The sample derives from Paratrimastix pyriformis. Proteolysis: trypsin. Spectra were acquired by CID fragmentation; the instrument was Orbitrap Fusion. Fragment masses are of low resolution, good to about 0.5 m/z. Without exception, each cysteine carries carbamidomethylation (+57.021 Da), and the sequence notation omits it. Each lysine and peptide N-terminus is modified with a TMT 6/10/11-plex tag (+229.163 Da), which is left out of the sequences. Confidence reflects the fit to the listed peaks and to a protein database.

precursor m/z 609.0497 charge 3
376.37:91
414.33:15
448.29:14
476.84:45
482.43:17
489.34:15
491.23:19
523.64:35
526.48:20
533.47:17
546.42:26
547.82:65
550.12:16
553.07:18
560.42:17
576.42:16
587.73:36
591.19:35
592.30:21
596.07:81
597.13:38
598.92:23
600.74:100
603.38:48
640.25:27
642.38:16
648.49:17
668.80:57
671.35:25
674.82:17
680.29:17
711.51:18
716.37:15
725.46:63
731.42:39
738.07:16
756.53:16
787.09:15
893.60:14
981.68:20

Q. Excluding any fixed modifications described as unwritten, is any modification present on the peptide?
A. None.

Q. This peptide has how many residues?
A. It contains 13 residues.

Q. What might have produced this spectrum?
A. IAQLPTQIQGGLK
Assignment confidence: 99%

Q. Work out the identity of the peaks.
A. 376.37 y1 | 414.33 b2 | 482.43 b7-H2O^2 | 489.34 y2 | 491.23 b7^2 | 546.42 y3 | 547.82 b8^2 | 642.38 y10^2 | 668.80 b11^2 | 725.46 b12^2 | 731.42 y5 | 981.68 b7

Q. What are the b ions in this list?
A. b2, b7, b8, b11 and b12.

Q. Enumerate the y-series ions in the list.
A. y1, y2, y3, y5 and y10.